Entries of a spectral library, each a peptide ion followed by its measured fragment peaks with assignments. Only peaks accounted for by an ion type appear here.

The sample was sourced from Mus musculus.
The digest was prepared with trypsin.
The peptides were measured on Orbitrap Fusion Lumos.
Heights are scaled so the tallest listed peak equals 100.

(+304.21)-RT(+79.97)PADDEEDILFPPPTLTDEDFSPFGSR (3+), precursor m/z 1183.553
120.081 19 imm. F
463.226 32 b5++
520.739 16 b6++
544.352 96 b2-H3PO4
563.292 25 y5
658.306 100 b9-H3PO4++
714.846 16 b10-H3PO4++
763.831 19 b10++
797.394 88 y7
833.390 74 y15++
912.419 28 y8
1041.461 51 y9
1156.487 25 y10
1257.537 47 y11
1315.603 26 b9-H3PO4
1370.610 18 y12
1471.665 23 y13
1568.719 50 y14
1665.770 38 y15
1762.827 46 y16
Confidence in the match: 0.99